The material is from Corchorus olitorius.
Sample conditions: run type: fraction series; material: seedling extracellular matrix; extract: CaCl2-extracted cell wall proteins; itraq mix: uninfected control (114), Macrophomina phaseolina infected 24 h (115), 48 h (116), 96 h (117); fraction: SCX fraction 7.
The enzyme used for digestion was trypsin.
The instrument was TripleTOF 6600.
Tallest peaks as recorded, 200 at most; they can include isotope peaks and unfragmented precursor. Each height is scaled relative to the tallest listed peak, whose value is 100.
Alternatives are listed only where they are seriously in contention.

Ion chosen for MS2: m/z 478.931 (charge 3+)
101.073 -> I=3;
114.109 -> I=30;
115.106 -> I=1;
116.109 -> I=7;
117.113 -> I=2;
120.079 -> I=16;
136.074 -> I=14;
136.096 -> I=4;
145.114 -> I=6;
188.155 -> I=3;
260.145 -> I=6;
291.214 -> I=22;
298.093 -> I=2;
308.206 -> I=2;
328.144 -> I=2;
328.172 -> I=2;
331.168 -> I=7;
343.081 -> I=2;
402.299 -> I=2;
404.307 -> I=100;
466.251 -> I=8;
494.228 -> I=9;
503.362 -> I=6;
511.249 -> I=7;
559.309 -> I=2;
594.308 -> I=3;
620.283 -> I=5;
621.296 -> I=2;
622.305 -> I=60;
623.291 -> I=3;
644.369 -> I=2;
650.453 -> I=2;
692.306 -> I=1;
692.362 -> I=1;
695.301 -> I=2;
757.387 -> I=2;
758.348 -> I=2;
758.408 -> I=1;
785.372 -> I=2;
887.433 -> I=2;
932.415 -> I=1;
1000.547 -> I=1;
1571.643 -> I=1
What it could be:
#1 (+144.10)-DAYQYFVLK(+144.10), confident, 99%
Mods: an iTRAQ 4-plex tag on the N-terminus and an iTRAQ 4-plex tag on K9 | Theoretical neutral mass: 1433.7798 Da | Bond coverage: 8 of 8 | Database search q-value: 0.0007 | Protein match: Beta-hexosaminidase (COLO4_10922, A0A1R3K6D5) | Protein positions: 362-370 | Observed mass: 1433.771 Da | Order taken from the database: none
Marked peaks:
y2 404.307
b4 622.305
reporter 114.109
y1 291.214
immonium F 120.079
immonium Y 136.074
b3 494.228
a3 466.251
b2 331.168
reporter 116.109
y3 503.362
cleaved tag 145.114
b1 260.145
immonium Q 101.073
a4 594.308
b5 785.372
reporter 117.113
y4 650.453
b6 932.415
reporter 115.106